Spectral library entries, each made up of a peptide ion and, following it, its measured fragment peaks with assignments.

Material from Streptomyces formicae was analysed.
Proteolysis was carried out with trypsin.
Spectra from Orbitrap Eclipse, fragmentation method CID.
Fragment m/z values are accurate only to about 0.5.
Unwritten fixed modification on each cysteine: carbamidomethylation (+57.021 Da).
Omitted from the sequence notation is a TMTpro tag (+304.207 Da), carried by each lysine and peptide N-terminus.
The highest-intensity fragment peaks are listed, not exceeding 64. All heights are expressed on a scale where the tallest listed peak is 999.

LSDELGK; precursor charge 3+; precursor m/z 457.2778
254.6	24	y2^2
311.2	172	y3^2 or b3^2
311.7	43	?
328.1	37	?
366.2	13	?
374.6	12	?
375.2	99	b4^2
375.7	42	?
383.8	11	?
388.3	14	?
392.8	25	?
408.0	16	?
408.4	11	?
408.7	47	?
409.2	19	?
418.3	23	b1
422.1	13	?
422.7	48	?
423.2	15	?
431.2	37	?
431.8	984	b5^2
432.3	210	?
439.3	15	?
442.1	20	?
443.3	28	?
445.6	12	?
446.0	19	?
448.3	77	?
451.3	222	y1
452.2	18	y1 M+1
490.4	15	?
505.3	12	?
507.4	40	?
508.4	999	y2
509.3	104	y2 M+1
620.4	26	b3
621.5	30	y3
748.4	19	?
749.4	522	b4
750.4	111	b4 M+1
Conf.: 0.99

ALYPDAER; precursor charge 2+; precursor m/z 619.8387
175.0	26	y1
230.1	20	?
304.1	11	y2
305.3	13	?
340.2	41	?
348.2	19	?
358.1	17	?
374.8	11	?
375.2	810	y3
375.7	23	y6^2
376.2	190	b1
413.1	19	?
432.6	11	?
473.1	12	?
489.3	140	b2
527.3	12	?
570.3	41	y5-NH3
584.8	12	?
587.3	90	y5
593.7	17	?
598.9	28	?
610.8	69	precursor-H2O^2
611.4	10	?
624.2	12	?
652.4	350	b3
653.4	13	b3 M+1
750.3	104	y6
766.4	11	?
863.5	155	y7
864.5	999	b5
865.5	34	b5 M+1
934.4	29	?
935.5	60	b6
1007.4	19	?
1009.5	87	?
1036.4	13	?
1064.5	264	b7
1065.0	12	?
1065.5	23	?
1077.5	55	?
1078.5	270	?
1079.5	142	?
1080.5	117	?
1081.5	285	?
1082.0	10	?
1082.6	306	?
1083.1	14	?
1083.5	318	?
1084.5	183	?
1085.4	22	?
1108.5	15	?
1109.6	12	?
1110.5	21	?
1111.5	13	?
1112.4	12	?
1113.4	10	?
Conf.: 0.99

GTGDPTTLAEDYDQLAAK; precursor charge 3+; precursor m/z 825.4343
388.3	41	?
451.3	437	y1
452.3	55	y1 M+1
504.4	39	y2-H2O
515.3	52	?
521.3	33	?
522.3	591	y2
523.1	54	y2 M+1
559.9	77	b9^2
575.4	59	y3-H2O
589.4	52	?
592.4	38	?
593.4	442	y3
594.3	97	y3 M+1
635.4	96	b4
660.4	55	?
706.4	107	y4
710.5	39	?
722.2	54	?
763.4	62	b12^2
763.9	41	?
772.8	60	?
773.3	32	?
784.5	115	?
788.4	36	?
789.8	62	?
790.5	210	?
794.6	66	?
795.4	46	?
797.5	76	?
799.2	53	?
799.6	54	?
804.5	39	?
807.4	159	?
813.4	41	?
816.4	50	?
835.3	47	?
875.8	38	?
876.5	35	?
884.9	105	b14^2
885.5	76	?
906.3	45	?
932.4	82	b15-H2O^2
932.8	52	?
934.5	45	b7
940.9	35	?
941.4	999	b15^2
941.9	589	?
942.3	111	?
949.6	56	y6
967.9	76	b16-H2O^2
968.5	42	?
976.9	650	b16^2
977.4	420	?
977.8	65	?
1012.4	297	b17^2
1012.9	233	?
1047.6	215	b8
1048.5	56	b8 M+1
1118.6	82	b9
1119.5	44	b9 M+1
1247.6	98	b10
1362.6	47	b11
1525.7	32	b12
Conf.: 0.99

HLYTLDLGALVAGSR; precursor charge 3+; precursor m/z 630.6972
319.2	310	y3
358.8	151	?
359.7	92	?
390.2	395	y4
401.3	192	?
401.7	68	?
410.2	144	b4^2
410.8	72	?
457.8	95	?
466.8	92	b5^2
489.3	413	y5
490.2	74	y5 M+1
524.3	999	b6^2
524.8	208	?
534.0	94	?
534.4	54	?
555.4	59	b2
556.9	143	?
557.3	83	?
566.8	163	?
569.7	157	?
570.3	132	?
580.9	833	b7^2
581.5	239	?
582.2	70	?
589.9	100	?
590.4	122	?
590.8	64	?
595.5	121	?
596.0	50	?
596.5	55	?
602.4	363	y6
603.4	80	y6 M+1
604.3	72	?
604.9	54	?
609.4	807	b8^2
609.9	269	?
613.3	63	?
615.4	95	?
618.6	57	?
619.0	82	?
621.9	252	?
644.9	531	b9^2
645.4	355	?
673.4	191	y7
674.4	59	y7 M+1
701.5	587	b10^2
701.9	236	?
730.4	713	y8
731.0	64	?
731.5	206	?
750.9	404	b11^2
751.4	281	?
786.5	700	b12^2
787.0	266	?
815.0	114	b13^2
843.6	139	y9
844.5	88	y9 M+1
903.1	108	?
958.6	275	y10
1000.5	53	?
1071.6	63	y11
1100.5	71	?
1172.8	68	y12
Conf.: 0.99